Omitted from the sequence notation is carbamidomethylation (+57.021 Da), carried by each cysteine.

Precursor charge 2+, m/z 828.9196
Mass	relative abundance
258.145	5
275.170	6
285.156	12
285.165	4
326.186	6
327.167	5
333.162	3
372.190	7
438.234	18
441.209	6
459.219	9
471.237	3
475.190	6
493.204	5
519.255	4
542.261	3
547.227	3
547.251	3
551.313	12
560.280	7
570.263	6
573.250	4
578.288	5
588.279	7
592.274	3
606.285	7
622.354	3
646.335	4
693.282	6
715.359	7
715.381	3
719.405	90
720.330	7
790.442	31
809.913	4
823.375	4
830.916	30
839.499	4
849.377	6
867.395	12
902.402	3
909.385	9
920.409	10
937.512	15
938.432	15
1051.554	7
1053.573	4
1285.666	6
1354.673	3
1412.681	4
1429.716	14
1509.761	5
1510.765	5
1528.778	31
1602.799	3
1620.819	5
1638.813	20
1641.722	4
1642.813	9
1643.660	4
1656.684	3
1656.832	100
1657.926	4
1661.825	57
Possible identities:
* GAVGSSFNFAPALYQK, very strong
Modifications: none
Chemical formula: C77H113N19O22
Bond coverage: 13 of 15
From protein: Dihydrodipicolinate synthetase (Amuc_1946, B2UNP3)
Precursor neutral mass: 1655.825 Da
Residues whose order the peaks leave open: G1-A2, Q15-K16
Peaks accounted for: 1656.83 parent | 719.41 y6 | 1528.78 y14 | 790.44 y7 | 438.23 y3 | 937.51 y8 | 938.43 b10 | 1429.72 y13 | 285.16 b4 | 867.40 b9 | 551.31 y4 | 459.22 b6 | 588.28 b7-H2O | 606.29 b7 | 720.33 b8 | 715.36 y13 2+ | 1051.55 y9 | 372.19 b5 | 1285.67 y11 | 441.21 b6-H2O | 849.38 b9-H2O | 275.17 y2 | 578.29 a7 | 1510.77 y14-H2O | 258.15 y2-NH3 | 1412.68 y13-NH3 | 1354.67 y12-H2O | 622.35 y5

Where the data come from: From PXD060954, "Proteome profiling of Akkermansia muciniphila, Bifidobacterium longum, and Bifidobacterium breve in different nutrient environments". This one is from Akkermansia muciniphila ATCC BAA-835. The sample: strain: ATCC BAA-835; treatment: monoculture; medium: BHI base medium; material: cell pellet; time: 24 h. The protein sample was treated with trypsin for digestion. Data acquired on timsTOF Pro.